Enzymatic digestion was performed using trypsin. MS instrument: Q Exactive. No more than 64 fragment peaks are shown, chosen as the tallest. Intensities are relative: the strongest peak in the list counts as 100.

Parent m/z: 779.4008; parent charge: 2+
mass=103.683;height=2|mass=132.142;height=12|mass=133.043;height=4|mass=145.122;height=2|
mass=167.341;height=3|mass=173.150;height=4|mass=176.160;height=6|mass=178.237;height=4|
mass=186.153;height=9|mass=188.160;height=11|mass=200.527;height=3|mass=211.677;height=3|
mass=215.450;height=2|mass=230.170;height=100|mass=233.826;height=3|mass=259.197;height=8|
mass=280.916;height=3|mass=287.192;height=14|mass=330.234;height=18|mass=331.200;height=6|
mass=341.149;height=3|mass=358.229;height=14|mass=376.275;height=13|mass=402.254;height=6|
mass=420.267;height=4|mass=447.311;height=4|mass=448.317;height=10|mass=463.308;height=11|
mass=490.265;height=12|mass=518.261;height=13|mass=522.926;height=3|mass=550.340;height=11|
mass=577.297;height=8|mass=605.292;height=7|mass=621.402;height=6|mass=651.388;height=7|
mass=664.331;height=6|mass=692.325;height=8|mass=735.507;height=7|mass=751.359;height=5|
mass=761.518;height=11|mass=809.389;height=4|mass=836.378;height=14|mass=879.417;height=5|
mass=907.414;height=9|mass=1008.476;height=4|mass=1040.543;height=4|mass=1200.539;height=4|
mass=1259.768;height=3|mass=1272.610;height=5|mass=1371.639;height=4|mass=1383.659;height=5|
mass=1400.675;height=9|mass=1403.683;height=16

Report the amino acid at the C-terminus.
Lysine (K).

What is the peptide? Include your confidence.
(+229.16)-GAC(+57.02)SSSGATSSK(+229.16) 99%

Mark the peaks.
y1 (376.275), y2 (463.308), y3 (550.340), y4 (651.388), y9 (1040.543), b1 (287.192), b2 (358.229), b3 (518.261), b4 (605.292), b5 (692.325), b7 (836.378), b8 (907.414), a1 (259.197), a2 (330.234), a3 (490.265), a4 (577.297), a5 (664.331), a8 (879.417), imm. C(cam) (133.043), cleaved tag (230.170)

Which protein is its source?
DNA/RNA-binding protein KIN17 (KIN, O60870), residues 210 to 221.

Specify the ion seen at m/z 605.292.
That peak, m/z 605.292, is b4: the first 4 residues (GACS), charge 1+.